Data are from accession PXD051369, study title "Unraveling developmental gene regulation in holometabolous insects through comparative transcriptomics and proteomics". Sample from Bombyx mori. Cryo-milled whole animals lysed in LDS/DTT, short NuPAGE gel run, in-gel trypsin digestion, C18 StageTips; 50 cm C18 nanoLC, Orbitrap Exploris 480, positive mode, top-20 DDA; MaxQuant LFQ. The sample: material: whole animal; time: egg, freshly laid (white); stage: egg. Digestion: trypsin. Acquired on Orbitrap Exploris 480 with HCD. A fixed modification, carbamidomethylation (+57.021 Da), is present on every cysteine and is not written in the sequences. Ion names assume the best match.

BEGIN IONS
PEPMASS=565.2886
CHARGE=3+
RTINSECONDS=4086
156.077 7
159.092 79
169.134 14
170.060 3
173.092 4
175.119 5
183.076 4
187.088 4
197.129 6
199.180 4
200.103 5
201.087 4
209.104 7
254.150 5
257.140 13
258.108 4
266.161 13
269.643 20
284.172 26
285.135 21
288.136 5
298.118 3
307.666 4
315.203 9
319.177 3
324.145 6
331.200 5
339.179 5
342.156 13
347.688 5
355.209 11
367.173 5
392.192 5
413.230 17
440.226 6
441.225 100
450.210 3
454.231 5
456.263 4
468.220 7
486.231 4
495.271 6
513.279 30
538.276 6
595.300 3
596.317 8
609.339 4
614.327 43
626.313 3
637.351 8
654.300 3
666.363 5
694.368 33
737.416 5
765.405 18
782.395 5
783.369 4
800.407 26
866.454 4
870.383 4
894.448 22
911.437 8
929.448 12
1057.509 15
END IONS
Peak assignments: 159.092 [immonium W], 169.134 [VP-CO internal], 173.092 [TA internal], 183.076 [AE-H2O internal], 197.129 [VP internal], 201.087 [AE internal], 209.104 [AH internal], 254.150 [GVP internal], 257.140 [y5++], 258.108 [GAE internal], 266.161 [y2-H2O], 269.643 [b5++], 284.172 [y2], 285.135 [b2], 288.136 [WT internal], 307.666 [y6++], 319.177 [b6++], 324.145 [b3-H2O], 342.156 [b3], 347.688 [b7++], 355.209 [y3], 367.173 [GTAH internal], 392.192 [y7-NH3++], 413.230 [a4], 441.225 [b4], 454.231 [PVGAE internal], 495.271 [y5-H2O], 513.279 [y5], 538.276 [b5], 596.317 [y6-H2O], 614.327 [y6], 637.351 [b6], 694.368 [b7], 765.405 [b8], 782.395 [y7-H2O], 800.407 [y7], 866.454 [a9], 894.448 [b9], 911.437 [y8-H2O], 929.448 [y8], 1057.509 [y10]
Sequences that fit:
#1 HFGVPVGAEWTGTAHK | very strong
PTMs: none; Formula: C78H112N22O21; Mass error: +4.0 ppm; Bond coverage: 12 of 15; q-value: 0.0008; Precursor neutral mass: 1692.844 Da; Cleavage: one end was not made by the enzyme